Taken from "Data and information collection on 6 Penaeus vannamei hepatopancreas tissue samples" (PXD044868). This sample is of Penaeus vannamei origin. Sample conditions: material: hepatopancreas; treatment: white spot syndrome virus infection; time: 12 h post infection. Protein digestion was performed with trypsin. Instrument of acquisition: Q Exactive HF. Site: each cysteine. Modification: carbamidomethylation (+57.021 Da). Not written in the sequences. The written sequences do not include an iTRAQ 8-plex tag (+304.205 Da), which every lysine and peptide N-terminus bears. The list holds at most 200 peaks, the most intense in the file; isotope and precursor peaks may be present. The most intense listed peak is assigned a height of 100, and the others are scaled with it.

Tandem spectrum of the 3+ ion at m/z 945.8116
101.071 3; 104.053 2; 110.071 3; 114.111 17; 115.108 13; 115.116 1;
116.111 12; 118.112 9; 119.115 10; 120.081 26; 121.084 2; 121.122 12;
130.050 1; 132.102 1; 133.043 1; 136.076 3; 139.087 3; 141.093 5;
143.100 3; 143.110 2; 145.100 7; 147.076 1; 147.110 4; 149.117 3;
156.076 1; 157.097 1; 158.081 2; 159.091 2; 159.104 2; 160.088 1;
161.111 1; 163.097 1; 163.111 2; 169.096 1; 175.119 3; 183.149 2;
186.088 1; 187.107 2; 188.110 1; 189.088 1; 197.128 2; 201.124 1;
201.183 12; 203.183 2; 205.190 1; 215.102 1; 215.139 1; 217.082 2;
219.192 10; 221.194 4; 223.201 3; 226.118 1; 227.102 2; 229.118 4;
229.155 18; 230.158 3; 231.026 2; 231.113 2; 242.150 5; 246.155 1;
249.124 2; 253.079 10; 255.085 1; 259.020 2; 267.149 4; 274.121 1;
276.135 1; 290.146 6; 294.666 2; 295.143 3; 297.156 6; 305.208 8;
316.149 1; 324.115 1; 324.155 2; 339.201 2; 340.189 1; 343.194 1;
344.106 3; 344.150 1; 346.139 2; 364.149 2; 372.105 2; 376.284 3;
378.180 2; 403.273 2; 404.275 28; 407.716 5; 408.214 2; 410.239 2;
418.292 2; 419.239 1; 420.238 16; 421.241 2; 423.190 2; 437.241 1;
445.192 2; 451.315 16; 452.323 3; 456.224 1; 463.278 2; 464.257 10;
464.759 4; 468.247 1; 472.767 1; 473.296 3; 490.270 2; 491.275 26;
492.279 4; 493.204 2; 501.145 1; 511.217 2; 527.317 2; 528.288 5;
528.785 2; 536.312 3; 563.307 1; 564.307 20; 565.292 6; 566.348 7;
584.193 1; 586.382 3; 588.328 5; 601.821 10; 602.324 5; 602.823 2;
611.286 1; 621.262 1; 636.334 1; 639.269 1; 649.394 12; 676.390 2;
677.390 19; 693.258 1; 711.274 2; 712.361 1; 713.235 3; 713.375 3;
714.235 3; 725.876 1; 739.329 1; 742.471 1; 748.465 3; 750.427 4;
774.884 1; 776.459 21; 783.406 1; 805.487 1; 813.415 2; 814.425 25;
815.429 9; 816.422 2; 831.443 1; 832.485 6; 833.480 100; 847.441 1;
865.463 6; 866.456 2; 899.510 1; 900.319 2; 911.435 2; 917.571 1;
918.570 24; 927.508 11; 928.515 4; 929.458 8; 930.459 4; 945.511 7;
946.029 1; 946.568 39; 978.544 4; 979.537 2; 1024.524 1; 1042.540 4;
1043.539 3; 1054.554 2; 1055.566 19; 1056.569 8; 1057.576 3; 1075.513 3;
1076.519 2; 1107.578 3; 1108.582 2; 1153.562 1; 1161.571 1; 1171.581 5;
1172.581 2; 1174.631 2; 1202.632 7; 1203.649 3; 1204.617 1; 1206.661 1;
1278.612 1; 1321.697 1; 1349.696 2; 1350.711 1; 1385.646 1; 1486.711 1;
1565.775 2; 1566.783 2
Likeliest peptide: DAPPELQFFTDVEIDTM(+15.99)DK
Match probability: 99%
Mods: oxidation on M17; Molecular formula: C112[13C]14H195N27[15N]2O42S; Calculated mass: 2834.4146 Da; Precursor mass error: -0.6 ppm; Measured neutral mass: 2834.413 Da
Annotated peaks:
101.071 → immonium Q
104.053 → immonium M
114.111 → reporter ion
115.108 → reporter ion
115.116 → reporter ion
116.111 → reporter ion
118.112 → reporter ion
119.115 → reporter ion
121.122 → reporter ion
316.149 → int. TDV
324.155 → int. PPE
340.189 → int. PEL
346.139 → int. FTD-H2O
364.149 → int. FTD
407.716 → y4^2
408.214 → y4^2+i
420.238 → b1
421.241 → b1+i
437.241 → int. PPEL
445.192 → int. TDVE
451.315 → y1
452.323 → y1+i
456.224 → y5-H2O^2
463.278 → a2
468.247 → int. PELQ
491.275 → b2
492.279 → b2+i
511.217 → int. FFTD
566.348 → y2
588.328 → b3
712.361 → int. PPELQF
713.375 → y3
750.427 → y4-CH4SO
814.425 → b5
815.429 → b5+i
899.510 → a6
911.435 → y5-H2O
927.508 → b6
928.515 → b6+i
929.458 → y5
930.459 → y5+i
978.544 → y6-CH4SO
1024.524 → y6-H2O
1042.540 → y6
1043.539 → y6+i
1055.566 → b7
1056.569 → b7+i
1057.576 → b7+2i
1107.578 → y7-CH4SO
1108.582 → y7-CH4SO+i
1153.562 → y7-H2O
1171.581 → y7
1172.581 → y7+i
1174.631 → a8
1202.632 → b8
1349.696 → b9
1350.711 → b9+i
1486.711 → y10
1565.775 → b11
1566.783 → b11+i